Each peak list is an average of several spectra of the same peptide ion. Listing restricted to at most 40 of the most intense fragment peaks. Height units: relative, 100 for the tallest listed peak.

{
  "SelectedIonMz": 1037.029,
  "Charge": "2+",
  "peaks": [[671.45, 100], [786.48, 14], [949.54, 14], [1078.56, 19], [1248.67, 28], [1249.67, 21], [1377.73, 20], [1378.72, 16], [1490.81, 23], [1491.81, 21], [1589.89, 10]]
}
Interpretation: EQLLVIEGIEYDPQANNK [90%]
Matched intensity: 100%
Bonds covered: 8 of 17
Peak annotations: y6 671.45, y7 786.48, y8 949.54, y9 1078.56, y11 1248.67, y12 1377.73, y13 1490.81, y14 1589.89, y11 isotope 1249.67, y12 isotope 1378.72, y13 isotope 1491.81

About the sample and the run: Species: Zea mays. The peptide ions were fragmented by HCD. Fragment masses are of low resolution, good to about 0.5 m/z.